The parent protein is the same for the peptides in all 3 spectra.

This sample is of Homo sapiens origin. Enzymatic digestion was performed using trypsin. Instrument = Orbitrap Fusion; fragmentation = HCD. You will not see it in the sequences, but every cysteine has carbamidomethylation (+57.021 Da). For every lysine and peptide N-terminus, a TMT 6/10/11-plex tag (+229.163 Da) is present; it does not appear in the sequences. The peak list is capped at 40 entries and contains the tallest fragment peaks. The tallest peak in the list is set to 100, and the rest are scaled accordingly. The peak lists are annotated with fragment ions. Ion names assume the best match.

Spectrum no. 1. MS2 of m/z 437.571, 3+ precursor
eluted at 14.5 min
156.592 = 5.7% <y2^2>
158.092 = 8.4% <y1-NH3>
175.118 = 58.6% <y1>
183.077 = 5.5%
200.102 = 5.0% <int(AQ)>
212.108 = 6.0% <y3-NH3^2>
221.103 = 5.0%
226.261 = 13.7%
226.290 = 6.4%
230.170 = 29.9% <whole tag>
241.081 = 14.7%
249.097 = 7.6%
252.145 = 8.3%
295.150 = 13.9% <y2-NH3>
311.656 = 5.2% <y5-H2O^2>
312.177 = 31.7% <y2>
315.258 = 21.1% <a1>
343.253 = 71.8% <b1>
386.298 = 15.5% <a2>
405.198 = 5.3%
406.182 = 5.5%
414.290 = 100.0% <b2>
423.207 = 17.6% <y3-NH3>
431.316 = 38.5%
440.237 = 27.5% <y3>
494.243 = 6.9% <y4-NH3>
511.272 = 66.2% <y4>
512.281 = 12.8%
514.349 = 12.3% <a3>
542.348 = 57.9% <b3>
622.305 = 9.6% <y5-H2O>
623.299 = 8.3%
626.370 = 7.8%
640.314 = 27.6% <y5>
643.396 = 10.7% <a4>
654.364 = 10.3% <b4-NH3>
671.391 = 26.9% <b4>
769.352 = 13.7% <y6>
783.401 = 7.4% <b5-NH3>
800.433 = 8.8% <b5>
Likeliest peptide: LAQEEAQHR, probability 99%

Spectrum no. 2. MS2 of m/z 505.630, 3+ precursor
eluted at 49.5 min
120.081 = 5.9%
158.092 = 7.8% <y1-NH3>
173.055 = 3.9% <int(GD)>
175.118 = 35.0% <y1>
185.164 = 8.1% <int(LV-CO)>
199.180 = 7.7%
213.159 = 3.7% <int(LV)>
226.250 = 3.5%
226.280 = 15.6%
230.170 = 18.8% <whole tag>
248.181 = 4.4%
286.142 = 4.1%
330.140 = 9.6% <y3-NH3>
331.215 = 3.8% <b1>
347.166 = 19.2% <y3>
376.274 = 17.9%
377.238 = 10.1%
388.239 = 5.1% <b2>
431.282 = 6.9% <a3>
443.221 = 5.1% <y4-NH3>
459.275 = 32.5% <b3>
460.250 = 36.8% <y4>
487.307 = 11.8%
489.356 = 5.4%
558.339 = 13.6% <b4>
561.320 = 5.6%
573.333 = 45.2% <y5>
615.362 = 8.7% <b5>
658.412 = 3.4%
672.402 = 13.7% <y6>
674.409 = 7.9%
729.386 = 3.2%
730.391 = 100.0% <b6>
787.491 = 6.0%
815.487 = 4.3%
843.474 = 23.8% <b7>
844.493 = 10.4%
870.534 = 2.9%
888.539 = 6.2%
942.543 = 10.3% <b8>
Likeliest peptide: TGAVGDLVIIGDR, probability 99%

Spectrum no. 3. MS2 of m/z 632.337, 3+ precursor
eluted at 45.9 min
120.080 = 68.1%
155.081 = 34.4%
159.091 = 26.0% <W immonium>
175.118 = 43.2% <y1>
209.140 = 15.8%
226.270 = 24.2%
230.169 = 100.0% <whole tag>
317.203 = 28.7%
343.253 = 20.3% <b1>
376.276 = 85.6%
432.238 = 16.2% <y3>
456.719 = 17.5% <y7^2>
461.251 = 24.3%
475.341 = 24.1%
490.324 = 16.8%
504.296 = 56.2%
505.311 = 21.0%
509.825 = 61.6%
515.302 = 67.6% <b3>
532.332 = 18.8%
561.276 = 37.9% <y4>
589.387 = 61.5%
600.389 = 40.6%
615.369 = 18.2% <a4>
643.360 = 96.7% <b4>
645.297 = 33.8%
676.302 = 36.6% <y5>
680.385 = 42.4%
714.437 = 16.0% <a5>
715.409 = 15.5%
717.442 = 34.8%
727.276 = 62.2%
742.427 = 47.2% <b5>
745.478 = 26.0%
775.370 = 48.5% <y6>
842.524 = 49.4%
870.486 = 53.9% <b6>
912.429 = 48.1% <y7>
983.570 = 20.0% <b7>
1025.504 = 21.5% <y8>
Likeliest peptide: LGDQVQLHVDEAWR, probability 99%

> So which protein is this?
Alanine--tRNA ligase, mitochondrial (AARS2, Q5JTZ9).

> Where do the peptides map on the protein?
LAQEEAQHR (472-480), LGDQVQLHVDEAWR (612-625), TGAVGDLVIIGDR (757-769).

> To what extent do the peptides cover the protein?
They cover 36 of 985 residues (4%).